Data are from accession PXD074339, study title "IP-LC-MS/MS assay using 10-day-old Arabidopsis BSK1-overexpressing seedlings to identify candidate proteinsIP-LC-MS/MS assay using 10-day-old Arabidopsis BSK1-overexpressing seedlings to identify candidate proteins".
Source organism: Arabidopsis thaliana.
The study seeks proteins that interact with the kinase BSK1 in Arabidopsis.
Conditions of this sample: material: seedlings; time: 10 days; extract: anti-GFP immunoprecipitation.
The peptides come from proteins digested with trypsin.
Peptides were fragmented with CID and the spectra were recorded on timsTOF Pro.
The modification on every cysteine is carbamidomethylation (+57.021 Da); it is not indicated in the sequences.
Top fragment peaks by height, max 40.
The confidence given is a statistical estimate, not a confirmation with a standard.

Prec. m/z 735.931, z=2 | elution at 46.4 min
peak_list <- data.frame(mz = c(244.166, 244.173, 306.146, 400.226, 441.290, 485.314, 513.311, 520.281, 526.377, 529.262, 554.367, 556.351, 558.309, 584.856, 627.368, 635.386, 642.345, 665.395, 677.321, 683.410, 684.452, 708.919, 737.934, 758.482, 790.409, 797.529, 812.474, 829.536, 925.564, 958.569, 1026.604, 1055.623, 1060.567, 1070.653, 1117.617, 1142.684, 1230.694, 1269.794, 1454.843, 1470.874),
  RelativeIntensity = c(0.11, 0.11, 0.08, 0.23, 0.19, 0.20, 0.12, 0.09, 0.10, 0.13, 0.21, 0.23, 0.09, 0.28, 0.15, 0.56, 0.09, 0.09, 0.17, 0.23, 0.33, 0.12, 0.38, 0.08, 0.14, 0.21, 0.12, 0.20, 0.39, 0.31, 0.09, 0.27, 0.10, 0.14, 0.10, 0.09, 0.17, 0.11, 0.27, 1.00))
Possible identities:
1) SLQALEAIEKLQK (good, 90%)
Share of listed intensity explained: 35%
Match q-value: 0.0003
From protein: Cell division protein FtsZ homolog 1, chloroplastic (FTSZ1, Q42545)
Location: 206-218
Species: Arabidopsis thaliana
Precursor neutral mass: 1469.847 Da
Order taken from the database: S1-Q3, I8-K13
Interpreted peaks: 758.482 is y6 | 829.536 is y7 | 958.569 is y8 | 1142.684 is y10 | 400.226 is b4 | 513.311 is b5 | 642.345 is b6 | 812.474 is y7-NH3 | 627.368 is y11-NH3++ | 683.410 is y12-H2O++ | 485.314 is a5 | 1470.874 is precursor